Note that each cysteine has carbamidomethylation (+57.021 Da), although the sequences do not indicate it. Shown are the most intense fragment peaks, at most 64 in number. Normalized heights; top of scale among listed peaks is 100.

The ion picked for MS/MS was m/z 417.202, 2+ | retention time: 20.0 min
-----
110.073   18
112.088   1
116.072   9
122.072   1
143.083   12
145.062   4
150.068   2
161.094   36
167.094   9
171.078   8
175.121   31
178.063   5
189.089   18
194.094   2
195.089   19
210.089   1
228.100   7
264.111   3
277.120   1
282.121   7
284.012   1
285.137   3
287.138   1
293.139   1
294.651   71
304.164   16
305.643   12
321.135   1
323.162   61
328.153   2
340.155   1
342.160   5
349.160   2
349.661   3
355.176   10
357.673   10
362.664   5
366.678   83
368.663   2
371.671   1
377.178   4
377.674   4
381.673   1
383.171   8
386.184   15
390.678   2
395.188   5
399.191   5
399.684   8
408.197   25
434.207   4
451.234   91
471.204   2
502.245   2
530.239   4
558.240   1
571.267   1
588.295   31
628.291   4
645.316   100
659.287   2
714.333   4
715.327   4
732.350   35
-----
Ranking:
1. TSGHFER: 99%
Mods: none
Theoretical neutral mass: 832.3828 Da
Measured neutral mass: 832.389 Da
Peaks accounted for:
m/z 175.12: y1
m/z 304.16: y2
m/z 451.23: y3
m/z 588.30: y4
m/z 294.65: y4++
m/z 645.32: y5
m/z 323.16: y5++
m/z 732.35: y6
m/z 366.68: y6++
m/z 189.09: b2
m/z 383.17: b4
m/z 530.24: b5
m/z 659.29: b6
m/z 287.14: y2-NH3
m/z 434.21: y3-NH3
m/z 571.27: y4-NH3
m/z 628.29: y5-NH3
m/z 714.33: y6-H2O
m/z 715.33: y6-NH3
m/z 357.67: y6-H2O++
m/z 171.08: b2-H2O
m/z 228.10: b3-H2O
m/z 161.09: a2
m/z 355.18: a4
m/z 502.25: a5
m/z 408.20: precursor-H2O++
m/z 145.06: SG internal
m/z 167.09: GH-CO internal
m/z 195.09: GH internal
m/z 264.11: SGH-H2O internal
m/z 277.12: FE internal
m/z 282.12: SGH internal
m/z 285.14: HF internal
m/z 342.16: GHF internal
m/z 471.20: GHFE internal
m/z 110.07: Imm-H
m/z 112.09: Imm-R-NH3

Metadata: Derived from Homo sapiens. The fragments were produced by HCD.